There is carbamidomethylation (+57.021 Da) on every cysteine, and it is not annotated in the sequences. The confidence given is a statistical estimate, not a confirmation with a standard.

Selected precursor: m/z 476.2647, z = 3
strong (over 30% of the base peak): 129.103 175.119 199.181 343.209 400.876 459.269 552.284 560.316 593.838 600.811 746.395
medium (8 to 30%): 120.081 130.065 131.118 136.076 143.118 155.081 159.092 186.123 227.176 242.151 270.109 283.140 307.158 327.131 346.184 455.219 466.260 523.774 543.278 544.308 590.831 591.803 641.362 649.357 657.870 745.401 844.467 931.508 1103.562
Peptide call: LLPGN[Deamidated]GKWTLNGR
Match probability: 0.99
Other possibilities: none
Intensity explained: 65%
Bond coverage: 9 of 12
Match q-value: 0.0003
Protein: Small ribosomal subunit protein uS9 (rpsI, Q0RRN8)
Location: 26-38
Species: Frankia alni
Measured neutral mass: 1425.772 Da
Residues whose order the peaks leave open: G6-K7, N11-G12
Peak assignments: 155.081 PG internal | 159.092 imm(W) | 175.119 y1 | 186.123 GK internal | 199.181 a2 | 227.176 b2 | 270.109 PGN[Deamidated] internal | 327.131 PGN[Deamidated]G internal | 346.184 y3 | 400.876 y11+++ | 459.269 y4 | 466.260 y8++ | 523.774 y9++ | 543.278 y10-H2O++ | 552.284 y10++ | 560.316 y5 | 591.803 y11-H2O++ | 600.811 y11++ | 746.395 y6 | 931.508 y8 | 1103.562 y10

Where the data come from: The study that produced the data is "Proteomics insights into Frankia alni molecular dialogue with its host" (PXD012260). Sample species: Frankia alni ACN14a. Recorded for this sample: strain: ACN14a. The peptides result from digestion with trypsin. The experiment used Q Exactive as its mass spectrometer.